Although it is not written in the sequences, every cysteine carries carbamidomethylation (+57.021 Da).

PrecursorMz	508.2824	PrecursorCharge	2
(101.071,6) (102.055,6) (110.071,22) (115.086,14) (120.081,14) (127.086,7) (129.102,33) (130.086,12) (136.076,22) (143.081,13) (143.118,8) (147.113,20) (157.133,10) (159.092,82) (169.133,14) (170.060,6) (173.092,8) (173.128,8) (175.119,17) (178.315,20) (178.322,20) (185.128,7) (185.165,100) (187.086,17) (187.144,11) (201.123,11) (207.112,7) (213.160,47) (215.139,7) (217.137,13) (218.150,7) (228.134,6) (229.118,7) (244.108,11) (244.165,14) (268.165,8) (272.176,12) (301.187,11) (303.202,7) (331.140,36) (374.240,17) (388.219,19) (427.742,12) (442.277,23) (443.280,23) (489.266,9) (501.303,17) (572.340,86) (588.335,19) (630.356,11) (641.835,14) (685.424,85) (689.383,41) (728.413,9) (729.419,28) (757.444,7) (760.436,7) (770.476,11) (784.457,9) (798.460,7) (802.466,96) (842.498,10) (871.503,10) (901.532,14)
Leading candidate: SGWIAISGPK
Reliability: 0.50
Alternatives: SGWLAISGPK (0.50)
Precursor neutral mass: 1014.550 Da
Fragment ions (best match):
147.113	y1
244.165	y2
301.187	y3
388.219	y4
501.303	y5
572.340	y6
685.424	y7
871.503	y8
331.140	b3
129.102	y1-H2O
130.086	y1-NH3
427.742	y8-NH3(2+)
159.092	immonium W

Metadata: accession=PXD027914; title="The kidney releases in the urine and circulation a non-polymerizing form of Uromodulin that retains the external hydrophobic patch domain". The sample: organism: Homo sapiens; method: Orbitrap Fusion Lumos, trypsin digest, EThcD. Proteins were subjected to digestion with trypsin. The method of fragmentation was HCD.